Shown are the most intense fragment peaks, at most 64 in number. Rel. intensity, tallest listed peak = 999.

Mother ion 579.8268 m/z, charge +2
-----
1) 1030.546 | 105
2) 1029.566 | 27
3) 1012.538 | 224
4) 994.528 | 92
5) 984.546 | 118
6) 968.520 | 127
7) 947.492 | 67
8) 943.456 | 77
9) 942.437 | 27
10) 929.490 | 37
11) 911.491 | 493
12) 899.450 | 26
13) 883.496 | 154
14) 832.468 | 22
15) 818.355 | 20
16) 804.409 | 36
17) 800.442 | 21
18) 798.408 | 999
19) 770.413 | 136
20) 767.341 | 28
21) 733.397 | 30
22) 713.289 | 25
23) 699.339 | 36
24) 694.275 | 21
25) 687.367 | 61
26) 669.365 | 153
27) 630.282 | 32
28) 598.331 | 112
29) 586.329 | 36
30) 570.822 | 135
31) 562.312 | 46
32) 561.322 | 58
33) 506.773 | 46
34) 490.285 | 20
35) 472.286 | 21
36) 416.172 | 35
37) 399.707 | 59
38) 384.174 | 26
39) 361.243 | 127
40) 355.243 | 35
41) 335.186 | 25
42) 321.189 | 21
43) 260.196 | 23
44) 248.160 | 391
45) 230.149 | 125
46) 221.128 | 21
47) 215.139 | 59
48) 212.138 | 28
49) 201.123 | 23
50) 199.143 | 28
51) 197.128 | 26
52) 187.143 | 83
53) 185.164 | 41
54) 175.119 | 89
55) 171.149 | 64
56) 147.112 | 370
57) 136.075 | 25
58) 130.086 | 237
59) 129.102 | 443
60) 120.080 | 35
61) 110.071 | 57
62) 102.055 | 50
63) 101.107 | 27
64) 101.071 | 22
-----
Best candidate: VVRNEAELTK
P(correct): 99%
Precursor mass error: -1.2 ppm | Bonds covered: 7 of 9 | Species: Vibrio cholerae
Fragment assignments: {"101.107": "imm K", "102.055": "imm E", "129.102": "y(1)-H2O+", "130.086": "y(1)-NH3+", "147.112": "y(1)+", "171.149": "a(2)+", "187.143": "int(LT-CO)", "197.128": "int(LT-H2O)", "199.143": "b(2)+", "215.139": "int(LT)", "230.149": "y(2)-H2O+", "248.160": "y(2)+", "335.186": "b(6)++", "355.243": "b(3)+", "361.243": "y(3)+", "399.707": "b(7)++", "490.285": "y(4)+", "506.773": "b(9)++", "561.322": "y(5)+", "570.822": "p-H2O++", "598.331": "b(5)+", "669.365": "b(6)+", "770.413": "a(7)+", "798.408": "b(7)+", "804.409": "y(7)+", "883.496": "a(8)+", "911.491": "b(8)+", "984.546": "a(9)+", "994.528": "b(9)-H2O+", "1012.538": "b(9)+"}

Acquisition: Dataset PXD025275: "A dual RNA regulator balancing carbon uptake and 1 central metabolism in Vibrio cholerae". Sample from Vibrio cholerae O1 biovar El Tor str. N16961. Sample details: material: cell lysate immunoprecipitate; genotype: wild type with SPA-tagged vcdP over-expression plasmid; treatment: anti-FLAG pull-down; medium: LB; time: mid-log phase. Proteolysis: trypsin. The peptide ions were fragmented by HCD; the mass spectrometer was Q Exactive Plus.